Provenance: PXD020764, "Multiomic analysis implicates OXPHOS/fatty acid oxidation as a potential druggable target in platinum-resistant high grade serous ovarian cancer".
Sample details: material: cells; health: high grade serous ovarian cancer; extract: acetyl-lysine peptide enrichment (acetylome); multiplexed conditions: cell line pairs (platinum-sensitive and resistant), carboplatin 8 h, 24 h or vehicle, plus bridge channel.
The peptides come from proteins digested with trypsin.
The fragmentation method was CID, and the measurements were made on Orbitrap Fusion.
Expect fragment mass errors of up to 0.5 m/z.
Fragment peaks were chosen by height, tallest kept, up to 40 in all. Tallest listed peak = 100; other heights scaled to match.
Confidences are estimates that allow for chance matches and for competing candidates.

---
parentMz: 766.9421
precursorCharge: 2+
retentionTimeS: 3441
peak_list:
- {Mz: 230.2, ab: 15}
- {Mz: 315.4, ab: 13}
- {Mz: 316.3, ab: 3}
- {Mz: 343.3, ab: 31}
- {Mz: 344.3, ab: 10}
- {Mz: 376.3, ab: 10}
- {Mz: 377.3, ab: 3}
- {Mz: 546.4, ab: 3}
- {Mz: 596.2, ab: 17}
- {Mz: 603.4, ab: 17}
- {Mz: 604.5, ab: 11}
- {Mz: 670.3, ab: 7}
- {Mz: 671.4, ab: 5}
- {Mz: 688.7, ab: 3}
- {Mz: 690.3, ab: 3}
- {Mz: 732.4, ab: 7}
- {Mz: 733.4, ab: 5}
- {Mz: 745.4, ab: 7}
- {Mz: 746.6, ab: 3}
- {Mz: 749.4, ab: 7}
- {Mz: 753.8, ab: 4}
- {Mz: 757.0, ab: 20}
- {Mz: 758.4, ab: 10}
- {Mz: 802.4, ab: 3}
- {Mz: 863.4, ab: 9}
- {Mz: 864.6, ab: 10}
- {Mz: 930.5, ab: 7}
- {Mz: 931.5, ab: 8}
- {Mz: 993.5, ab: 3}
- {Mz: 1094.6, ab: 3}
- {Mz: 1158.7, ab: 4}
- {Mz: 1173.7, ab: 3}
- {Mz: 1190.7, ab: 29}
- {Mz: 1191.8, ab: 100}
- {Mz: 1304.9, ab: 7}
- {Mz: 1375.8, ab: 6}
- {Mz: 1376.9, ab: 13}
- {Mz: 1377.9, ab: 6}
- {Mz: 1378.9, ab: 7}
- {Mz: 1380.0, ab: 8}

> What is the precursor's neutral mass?
In daltons, 1531.870, from (m/z − 1.00728) × 2.

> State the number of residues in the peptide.
Number of residues: 9.

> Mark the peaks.
376.3 -> y1 +K(+229.16); 546.4 -> y2 +K(+42.01); 603.4 -> y3 +G; 732.4 -> y4 +E; 863.4 -> y5 +M; 1190.7 -> y8 +PTE; 596.2 -> y8²⁺; 343.3 -> b1 +(+229.16)-L; 670.3 -> b4 +PTE; 930.5 -> b6 +ME; 1173.7 -> y8-NH3; 315.4 -> a1; 377.3 -> y1 iso1

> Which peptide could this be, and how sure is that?
(+229.16)-LPTEMEGK(+42.01)K(+229.16) - 0.99

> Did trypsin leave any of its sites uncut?
There are none.